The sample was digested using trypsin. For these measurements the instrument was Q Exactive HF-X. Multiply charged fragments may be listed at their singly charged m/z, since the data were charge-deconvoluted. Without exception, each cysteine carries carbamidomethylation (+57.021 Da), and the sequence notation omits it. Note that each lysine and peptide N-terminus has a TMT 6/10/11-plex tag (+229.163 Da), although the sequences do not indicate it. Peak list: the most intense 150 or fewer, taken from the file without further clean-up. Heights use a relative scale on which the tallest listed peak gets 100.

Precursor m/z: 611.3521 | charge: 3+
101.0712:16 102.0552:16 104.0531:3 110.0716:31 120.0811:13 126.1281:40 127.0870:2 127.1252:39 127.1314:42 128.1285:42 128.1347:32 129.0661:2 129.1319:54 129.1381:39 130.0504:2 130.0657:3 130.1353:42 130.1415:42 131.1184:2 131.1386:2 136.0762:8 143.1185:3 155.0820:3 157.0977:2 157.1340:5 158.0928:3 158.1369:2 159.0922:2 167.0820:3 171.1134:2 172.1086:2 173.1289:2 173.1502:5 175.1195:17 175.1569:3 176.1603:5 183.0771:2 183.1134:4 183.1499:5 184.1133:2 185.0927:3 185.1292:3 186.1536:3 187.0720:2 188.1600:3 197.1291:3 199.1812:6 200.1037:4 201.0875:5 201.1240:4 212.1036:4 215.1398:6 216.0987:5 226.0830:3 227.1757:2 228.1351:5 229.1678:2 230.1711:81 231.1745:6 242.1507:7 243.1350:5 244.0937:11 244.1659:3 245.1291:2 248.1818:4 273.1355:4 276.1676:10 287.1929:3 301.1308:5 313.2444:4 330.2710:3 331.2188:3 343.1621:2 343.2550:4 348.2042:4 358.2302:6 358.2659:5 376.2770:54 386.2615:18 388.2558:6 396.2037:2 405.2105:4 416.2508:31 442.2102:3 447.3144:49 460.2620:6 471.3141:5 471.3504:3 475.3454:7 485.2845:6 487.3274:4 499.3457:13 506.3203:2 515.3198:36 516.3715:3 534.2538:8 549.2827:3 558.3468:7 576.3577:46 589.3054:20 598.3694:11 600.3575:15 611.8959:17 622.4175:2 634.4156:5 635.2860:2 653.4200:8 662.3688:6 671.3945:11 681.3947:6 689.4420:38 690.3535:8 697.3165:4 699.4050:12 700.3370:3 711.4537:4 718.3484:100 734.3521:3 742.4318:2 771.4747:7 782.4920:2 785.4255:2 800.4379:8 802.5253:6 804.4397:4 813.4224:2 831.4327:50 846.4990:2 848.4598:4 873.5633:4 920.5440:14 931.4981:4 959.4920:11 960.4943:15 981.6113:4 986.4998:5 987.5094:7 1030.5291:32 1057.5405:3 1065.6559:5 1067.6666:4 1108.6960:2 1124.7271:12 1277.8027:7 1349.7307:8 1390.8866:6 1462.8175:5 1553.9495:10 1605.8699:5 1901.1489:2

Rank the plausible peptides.
TEEELQAILEAK, probability 0.99

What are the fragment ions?
y1 (376.28), y2 (447.31), y3 (576.36), y4 (689.44), y5 (802.53), y6 (873.56), b1 (331.22), b2 (460.26), b3 (589.31), b4 (718.35), b5 (831.43), b6 (959.49), b7 (1030.53), y1-H2O (358.27), y3-H2O (558.35), b4-H2O (700.34), b5-H2O (813.42), a4 (690.35), a6 (931.50), immonium Q (101.07), immonium E (102.06), whole tag (230.17), reporter ion (126.13), reporter ion (127.13), reporter ion (127.13), reporter ion (128.13), reporter ion (128.13), reporter ion (129.13), reporter ion (129.14), reporter ion (130.14), reporter ion (130.14), reporter ion (131.14), whole tag iso1 (231.17)